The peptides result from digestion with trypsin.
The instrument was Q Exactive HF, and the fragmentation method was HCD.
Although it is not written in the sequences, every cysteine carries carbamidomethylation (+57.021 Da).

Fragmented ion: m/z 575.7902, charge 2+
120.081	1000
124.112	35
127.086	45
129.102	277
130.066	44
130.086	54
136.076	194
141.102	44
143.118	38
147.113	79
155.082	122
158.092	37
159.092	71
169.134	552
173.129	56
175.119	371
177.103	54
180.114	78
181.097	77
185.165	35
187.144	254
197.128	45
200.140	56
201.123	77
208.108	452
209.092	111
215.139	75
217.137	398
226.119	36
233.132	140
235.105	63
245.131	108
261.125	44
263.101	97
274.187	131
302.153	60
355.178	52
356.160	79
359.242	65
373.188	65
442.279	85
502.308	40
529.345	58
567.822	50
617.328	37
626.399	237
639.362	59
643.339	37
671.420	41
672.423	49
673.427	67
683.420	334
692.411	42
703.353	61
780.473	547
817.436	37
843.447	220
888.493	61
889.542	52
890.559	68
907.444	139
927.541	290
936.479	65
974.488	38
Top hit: FDASLDIDVR (confidence 99%)
Modifications: none
Formula: C50H79N13O18
Precursor mass error: -0.7 ppm
Bond coverage: 6 of 9
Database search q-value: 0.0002
Neutral mass: 1149.566 Da
Ion assignments:
ion	m/z
immonium F	120.081
y1-NH3+	158.092
y1+	175.119
a2+	235.105
b2+	263.101
y2+	274.187
y4+	502.308
y5+	617.328
y7+	817.436
y8+	888.493